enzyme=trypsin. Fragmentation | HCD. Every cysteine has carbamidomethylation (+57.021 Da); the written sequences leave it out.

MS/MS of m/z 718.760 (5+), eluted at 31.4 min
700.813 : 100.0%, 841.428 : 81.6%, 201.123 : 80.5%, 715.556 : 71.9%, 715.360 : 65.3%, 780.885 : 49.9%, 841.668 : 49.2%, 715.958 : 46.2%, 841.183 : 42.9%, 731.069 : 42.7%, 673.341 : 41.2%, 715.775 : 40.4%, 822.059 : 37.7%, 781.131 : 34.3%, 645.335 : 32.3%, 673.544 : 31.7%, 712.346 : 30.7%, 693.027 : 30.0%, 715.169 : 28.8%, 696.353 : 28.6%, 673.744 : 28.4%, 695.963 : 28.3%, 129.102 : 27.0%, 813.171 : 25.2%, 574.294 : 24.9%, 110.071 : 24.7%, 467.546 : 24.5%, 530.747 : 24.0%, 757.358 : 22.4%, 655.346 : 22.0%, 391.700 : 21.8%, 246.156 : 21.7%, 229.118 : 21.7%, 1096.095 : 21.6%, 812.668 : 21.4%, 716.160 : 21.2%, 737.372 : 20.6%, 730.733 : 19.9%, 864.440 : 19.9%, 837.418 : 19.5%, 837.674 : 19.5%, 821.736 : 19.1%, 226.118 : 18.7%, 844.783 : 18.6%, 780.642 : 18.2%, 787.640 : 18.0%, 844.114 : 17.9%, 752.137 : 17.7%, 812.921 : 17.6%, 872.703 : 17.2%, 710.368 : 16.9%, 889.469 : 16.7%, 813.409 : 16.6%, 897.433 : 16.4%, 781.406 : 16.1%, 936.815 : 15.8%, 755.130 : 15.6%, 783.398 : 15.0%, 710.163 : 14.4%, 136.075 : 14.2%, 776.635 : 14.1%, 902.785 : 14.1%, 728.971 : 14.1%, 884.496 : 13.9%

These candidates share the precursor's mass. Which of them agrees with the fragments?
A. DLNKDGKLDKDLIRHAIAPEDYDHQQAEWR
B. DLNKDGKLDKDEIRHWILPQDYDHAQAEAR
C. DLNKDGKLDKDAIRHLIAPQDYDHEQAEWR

DLNKDGKLDKDEIRHWILPQDYDHAQAEAR, listed as B.

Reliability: high, 99%
Marked peaks: imm(H) at 110.07, imm(Y) at 136.08, a2 at 201.12, b2 at 229.12, y2 at 246.16, y7++ at 391.70, y12+++ at 467.55, y9++ at 530.75, y5 at 574.29, y6 at 645.34, b16+++ at 655.35, b17+++ at 693.03, y12++ at 700.81, precursor-H2O^5 at 715.17, precursor-NH3^5 at 715.36, precursor-NH3^5 isotope at 715.56, b18+++ at 730.73, b18+++ isotope at 731.07, y13++ at 757.36, y19+++ at 783.40, y20+++ at 821.74, b21+++ at 844.11, y21+++ at 864.44, b8 at 884.50, b15++ at 889.47, y8 at 897.43, y22+++ at 902.79, b23+++ at 936.82